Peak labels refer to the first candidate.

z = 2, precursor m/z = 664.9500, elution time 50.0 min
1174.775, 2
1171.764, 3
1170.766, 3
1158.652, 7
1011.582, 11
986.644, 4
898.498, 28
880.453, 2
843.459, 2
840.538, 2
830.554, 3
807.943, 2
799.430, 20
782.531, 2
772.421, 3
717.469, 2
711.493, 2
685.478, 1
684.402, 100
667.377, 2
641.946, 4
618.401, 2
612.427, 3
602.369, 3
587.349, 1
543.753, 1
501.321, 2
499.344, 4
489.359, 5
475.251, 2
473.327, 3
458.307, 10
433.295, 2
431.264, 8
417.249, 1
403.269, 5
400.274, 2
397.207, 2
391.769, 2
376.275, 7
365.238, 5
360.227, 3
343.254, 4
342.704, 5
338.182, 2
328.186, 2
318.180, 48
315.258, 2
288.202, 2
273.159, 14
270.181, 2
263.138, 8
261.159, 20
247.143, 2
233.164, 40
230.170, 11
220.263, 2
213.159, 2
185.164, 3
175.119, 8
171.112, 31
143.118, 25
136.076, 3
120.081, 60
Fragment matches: intact tag at 230.170; a1+ at 315.258; b1+ at 343.254; y1+ at 376.275; b2+ at 400.274; y2+ at 489.359; b3+ at 499.344; b4+ at 612.427; y3+ at 618.401; b5+ at 711.493; y4+ at 717.469; y5+ at 830.554; b6+ at 840.538; y7+ at 986.644
Ranking:
1. (tmt)-IGVIVELK(tmt) (prob. 90%)
Molecular formula: C57[13C]8H115N11[15N]2O15
Calculated monoisotopic mass: 1327.8845 Da
Mass error: +0.7 ppm
Share of listed intensity explained: 9%
Protein match: Elongation factor Ts (tsf, A0A6P1ZKE4)
Protein's organism: Oceanidesulfovibrio marinus
Observed mass: 1327.885 Da

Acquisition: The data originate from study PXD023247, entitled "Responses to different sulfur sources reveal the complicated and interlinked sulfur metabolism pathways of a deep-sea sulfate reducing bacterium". The biological source of the sample is Oceanidesulfovibrio marinus. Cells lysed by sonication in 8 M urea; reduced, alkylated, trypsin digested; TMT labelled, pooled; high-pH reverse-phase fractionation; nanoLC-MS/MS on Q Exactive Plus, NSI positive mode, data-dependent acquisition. Recorded for this sample: run type: fraction series; strain: CS1; material: cells. The protein sample was treated with trypsin for digestion. Peptides were fragmented with HCD and the spectra were recorded on Q Exactive Plus.